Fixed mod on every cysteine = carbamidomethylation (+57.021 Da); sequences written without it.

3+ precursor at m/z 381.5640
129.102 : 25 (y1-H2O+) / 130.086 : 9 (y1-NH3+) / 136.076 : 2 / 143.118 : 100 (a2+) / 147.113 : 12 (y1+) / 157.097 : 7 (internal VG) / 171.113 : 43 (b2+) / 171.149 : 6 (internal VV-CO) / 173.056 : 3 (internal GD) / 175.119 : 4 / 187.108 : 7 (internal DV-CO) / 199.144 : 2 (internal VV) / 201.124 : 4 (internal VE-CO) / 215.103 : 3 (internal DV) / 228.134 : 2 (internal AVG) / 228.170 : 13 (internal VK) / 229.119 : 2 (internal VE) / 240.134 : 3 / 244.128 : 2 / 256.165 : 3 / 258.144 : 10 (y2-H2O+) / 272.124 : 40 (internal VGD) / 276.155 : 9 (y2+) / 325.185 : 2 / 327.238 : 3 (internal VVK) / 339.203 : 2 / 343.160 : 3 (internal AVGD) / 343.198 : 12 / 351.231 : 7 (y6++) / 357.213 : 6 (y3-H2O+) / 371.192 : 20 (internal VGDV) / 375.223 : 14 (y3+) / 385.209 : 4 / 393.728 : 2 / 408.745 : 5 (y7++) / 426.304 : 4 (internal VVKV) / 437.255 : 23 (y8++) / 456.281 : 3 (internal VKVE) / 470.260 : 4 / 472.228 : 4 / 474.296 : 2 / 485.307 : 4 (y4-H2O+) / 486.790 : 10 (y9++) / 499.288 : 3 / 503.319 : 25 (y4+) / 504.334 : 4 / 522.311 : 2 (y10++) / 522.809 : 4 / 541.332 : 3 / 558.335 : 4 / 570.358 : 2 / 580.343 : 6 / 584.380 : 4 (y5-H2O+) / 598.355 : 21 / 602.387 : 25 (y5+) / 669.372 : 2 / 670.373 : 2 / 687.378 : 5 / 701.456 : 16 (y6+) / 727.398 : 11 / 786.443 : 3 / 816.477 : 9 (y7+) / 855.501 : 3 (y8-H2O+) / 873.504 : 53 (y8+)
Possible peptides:
1) VAVGDVVKVEK	99%
Mods: none | Calculated mass: 1141.6707 Da | Error: -0.4 ppm | Backbone bonds with an ion: 10 of 10 | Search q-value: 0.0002 | Protein match: Large ribosomal subunit protein bL21 (rplU, P9WHC3) | Residues: 16-26 | Species: Mycobacterium tuberculosis | Order taken from the database: none

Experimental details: organism=Mycobacterium tuberculosis TBR27. Experimental condition: material: inner membrane domain fraction; medium: Middlebrook 7H9 with OADC. The peptides come from proteins digested with trypsin. Recorded on Q Exactive.